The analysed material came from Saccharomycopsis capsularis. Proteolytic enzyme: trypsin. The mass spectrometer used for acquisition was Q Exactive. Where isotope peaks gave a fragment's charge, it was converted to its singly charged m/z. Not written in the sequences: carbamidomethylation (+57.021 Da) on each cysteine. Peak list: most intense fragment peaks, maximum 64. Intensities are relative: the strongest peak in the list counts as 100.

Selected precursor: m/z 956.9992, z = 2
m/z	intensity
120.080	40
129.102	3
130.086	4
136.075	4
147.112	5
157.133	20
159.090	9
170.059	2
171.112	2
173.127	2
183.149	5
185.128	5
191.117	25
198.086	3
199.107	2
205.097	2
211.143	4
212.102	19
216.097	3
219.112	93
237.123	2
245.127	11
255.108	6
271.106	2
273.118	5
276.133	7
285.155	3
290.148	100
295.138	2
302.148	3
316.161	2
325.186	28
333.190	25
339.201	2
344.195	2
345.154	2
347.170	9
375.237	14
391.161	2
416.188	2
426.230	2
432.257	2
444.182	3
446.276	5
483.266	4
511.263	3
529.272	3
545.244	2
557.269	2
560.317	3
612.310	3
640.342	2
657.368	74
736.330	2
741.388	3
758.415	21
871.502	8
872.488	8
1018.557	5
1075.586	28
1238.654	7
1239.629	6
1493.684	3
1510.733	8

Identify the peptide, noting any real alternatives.
FAAIGNTYGFLTPNLWK
Reliability: 99%

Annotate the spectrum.
120.080  F immonium
129.102  y1-H2O
130.086  y1-NH3
136.075  Y immonium
147.112  y1
157.133  int. AI-CO
159.090  W immonium
171.112  int. IG
185.128  int. AI
191.117  a2
198.086  int. NT-H2O
199.107  int. TP
205.097  int. GF
212.102  int. PN
216.097  int. NT
219.112  b2
255.108  int. GNT-H2O
273.118  int. GNT
285.155  int. IGN
290.148  b3
316.161  y2-NH3
325.186  int. PNL
333.190  y2
426.230  int. LTPN
446.276  y3
511.263  int. PNLW
557.269  b6-NH3
560.317  y4
640.342  y5-NH3
657.368  y5
741.388  y6-NH3
758.415  y6
871.502  y7
1075.586  y9
1238.654  y10

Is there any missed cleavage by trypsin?
None.

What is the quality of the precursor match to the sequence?
The calculated m/z equals 957.0014; accordingly, the error equals -2.3 ppm.

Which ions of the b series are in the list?
b2 and b3.

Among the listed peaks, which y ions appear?
y1, y2, y3, y4, y5, y6, y7, y9 and y10.